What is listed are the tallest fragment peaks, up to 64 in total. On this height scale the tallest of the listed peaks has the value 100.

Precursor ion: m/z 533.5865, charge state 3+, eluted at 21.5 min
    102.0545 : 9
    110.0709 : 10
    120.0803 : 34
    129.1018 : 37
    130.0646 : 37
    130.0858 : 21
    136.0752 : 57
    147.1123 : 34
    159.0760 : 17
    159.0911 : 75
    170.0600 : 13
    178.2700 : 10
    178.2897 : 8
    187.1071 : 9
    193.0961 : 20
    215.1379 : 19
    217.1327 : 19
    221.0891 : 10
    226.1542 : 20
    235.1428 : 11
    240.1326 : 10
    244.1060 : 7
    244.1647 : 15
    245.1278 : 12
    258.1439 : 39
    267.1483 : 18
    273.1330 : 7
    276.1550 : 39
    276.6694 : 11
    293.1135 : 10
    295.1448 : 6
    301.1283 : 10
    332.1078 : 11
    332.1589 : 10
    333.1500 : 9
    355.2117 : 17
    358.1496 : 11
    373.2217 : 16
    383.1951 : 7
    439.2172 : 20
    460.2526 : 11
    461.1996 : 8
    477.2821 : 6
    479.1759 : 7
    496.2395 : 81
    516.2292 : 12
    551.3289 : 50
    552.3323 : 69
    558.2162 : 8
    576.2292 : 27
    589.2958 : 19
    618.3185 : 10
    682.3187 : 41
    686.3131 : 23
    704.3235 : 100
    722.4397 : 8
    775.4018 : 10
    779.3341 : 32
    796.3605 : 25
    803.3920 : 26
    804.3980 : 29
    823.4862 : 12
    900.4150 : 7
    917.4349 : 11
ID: KPFSEDVNWGYEK
Confidence: 99%
Modified residues: none; Molecular formula: C74H103N17O23; Intensity explained: 69%; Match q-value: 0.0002; From protein: Secretogranin-1 (CHGB, P05060); Position in protein: 574-586; Organism: Homo sapiens; Precursor neutral mass: 1597.738 Da
Peak assignments: 102.0545 imm E | 120.0803 imm F | 129.1018 y1-H2O | 130.0858 y1-NH3 | 136.0752 imm Y | 147.1123 y1 | 159.0911 imm W | 217.1327 internal PF-CO | 226.1542 b2 | 244.1060 internal WG | 245.1278 internal PF | 258.1439 y2-H2O | 273.1330 internal NW-CO | 276.1550 y2 | 293.1135 internal YE | 301.1283 internal NW | 332.1078 internal SED | 332.1589 internal PFS | 333.1500 y5-NH3²⁺ | 355.2117 b3-H2O | 358.1496 internal NWG | 373.2217 b3 | 439.2172 y3 | 460.2526 b4 | 461.1996 internal PFSE | 479.1759 internal FSED | 496.2395 y4 | 576.2292 internal PFSED | 589.2958 b5 | 682.3187 y5 | 686.3131 b6-H2O | 704.3235 b6 | 775.4018 a7 | 779.3341 y6-NH3 | 796.3605 y6 | 803.3920 b7 | 900.4150 b8-NH3 | 917.4349 b8

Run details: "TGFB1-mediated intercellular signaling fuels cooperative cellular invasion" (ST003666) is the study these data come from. The sample originates from Homo sapiens. Recorded for this sample: material: conditioned medium; strain: follower subpopulation. Enzyme used for proteolysis: trypsin. These are HCD spectra acquired on Thermo Orbitrap Fusion Lumos Tribrid.